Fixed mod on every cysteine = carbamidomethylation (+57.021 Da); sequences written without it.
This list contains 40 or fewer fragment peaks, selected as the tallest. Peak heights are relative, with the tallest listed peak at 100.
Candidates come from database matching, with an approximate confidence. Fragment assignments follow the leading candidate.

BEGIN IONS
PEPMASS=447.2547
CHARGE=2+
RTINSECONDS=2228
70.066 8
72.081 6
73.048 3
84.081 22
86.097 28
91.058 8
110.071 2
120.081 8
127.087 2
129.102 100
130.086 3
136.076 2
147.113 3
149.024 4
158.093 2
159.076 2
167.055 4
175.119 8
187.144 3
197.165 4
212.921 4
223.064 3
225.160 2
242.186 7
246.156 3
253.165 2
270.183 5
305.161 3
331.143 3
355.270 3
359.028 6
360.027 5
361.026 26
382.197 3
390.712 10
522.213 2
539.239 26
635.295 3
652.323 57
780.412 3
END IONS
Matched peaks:
y1 +R 175.119
y4 +GCF 539.239
y5 +L 652.323
y6 +K 780.412
y6^2+ 390.712
b2 +LK 242.186
b3 +L 355.270
y1-NH3 158.093
y2-NH3 305.161
y4-NH3 522.213
y5-NH3 635.295
y6-NH3^2+ 382.197
b2-NH3 225.160
int(LGC) 331.143
K-NH3 immonium 84.081
L/I immonium 86.097
F immonium 120.081
Assignment: LKLGCFR 95%
Modifications: only the fixed ones
Monoisotopic mass: 892.4953 Da
Precursor mass error: -0.5 ppm
Bond coverage: 4 of 6
Precursor neutral mass: 892.495 Da
Residues the ladder does not order: G4-F6

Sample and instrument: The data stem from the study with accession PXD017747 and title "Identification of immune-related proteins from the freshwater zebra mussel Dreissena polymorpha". The specimen is from Dreissena polymorpha. For digestion, trypsin was used. The mass spectrometer was Q Exactive HF.